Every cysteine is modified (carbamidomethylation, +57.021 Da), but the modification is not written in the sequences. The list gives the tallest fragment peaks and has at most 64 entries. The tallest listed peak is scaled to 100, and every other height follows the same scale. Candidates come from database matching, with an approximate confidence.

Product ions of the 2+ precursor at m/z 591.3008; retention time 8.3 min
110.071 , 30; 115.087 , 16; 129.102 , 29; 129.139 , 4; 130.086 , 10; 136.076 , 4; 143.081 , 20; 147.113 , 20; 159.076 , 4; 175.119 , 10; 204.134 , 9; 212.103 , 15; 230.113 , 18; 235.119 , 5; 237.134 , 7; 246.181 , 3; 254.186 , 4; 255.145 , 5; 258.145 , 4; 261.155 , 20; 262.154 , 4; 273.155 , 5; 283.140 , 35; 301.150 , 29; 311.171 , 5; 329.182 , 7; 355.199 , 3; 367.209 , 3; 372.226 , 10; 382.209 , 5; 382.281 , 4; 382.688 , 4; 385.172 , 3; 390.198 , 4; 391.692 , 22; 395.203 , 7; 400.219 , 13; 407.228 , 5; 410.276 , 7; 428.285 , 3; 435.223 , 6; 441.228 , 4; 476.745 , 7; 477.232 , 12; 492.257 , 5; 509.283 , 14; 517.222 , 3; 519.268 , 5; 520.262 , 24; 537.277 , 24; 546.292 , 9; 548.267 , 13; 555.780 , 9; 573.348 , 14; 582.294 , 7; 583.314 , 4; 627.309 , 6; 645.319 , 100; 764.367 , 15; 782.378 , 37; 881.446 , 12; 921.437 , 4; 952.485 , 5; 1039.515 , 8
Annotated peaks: 147.113 is y1, 204.134 is y2, 261.155 is y3, 390.198 is y4, 477.232 is y5, 548.267 is y6, 645.319 is y7, 782.378 is y8, 391.692 is y8^2, 881.446 is y9, 441.228 is y9^2, 952.485 is y10, 476.745 is y10^2, 1039.515 is y11, 520.262 is y11^2, 555.780 is y12^2, 143.081 is b2, 230.113 is b3, 301.150 is b4, 400.219 is b5, 537.277 is b6, 921.437 is b10, 129.102 is y1-H2O, 130.086 is y1-NH3, 627.309 is y7-H2O, 764.367 is y8-H2O, 382.688 is y8-H2O^2, 212.103 is b3-H2O, 283.140 is b4-H2O, 382.209 is b5-H2O, 519.268 is b6-H2O, 115.087 is a2, 273.155 is a4, 372.226 is a5, 509.283 is a6, 582.294 is precursor-H2O^2, 159.076 is internal AS, 235.119 is internal HP, 237.134 is internal VH, 258.145 is internal SAV, 329.182 is internal ASAV, 385.172 is internal PASE, 395.203 is internal SAVH, 110.071 is imm. H
Best match: AASAVHPASEGGK
Est. probability: 0.99
Also possible: -
PTMs: none | Formula: C49H80N16O18 | Calculated monoisotopic mass: 1180.5836 Da | Precursor mass error: +2.9 ppm | Cleavages seen: 12 of 12 | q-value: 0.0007 | Termini: one end was not made by the enzyme | Residues the ladder does not order: none

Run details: Organism(s): Arabidopsis thaliana. Conditions of this sample: material: anthers; time: flower stage 12-15; genotype: QQS overexpression (35S:QQS-Flag); extract: anti-FLAG immunoprecipitation. Protease used: trypsin. Mass spectrometer: LTQ. Fragmentation method: HCD.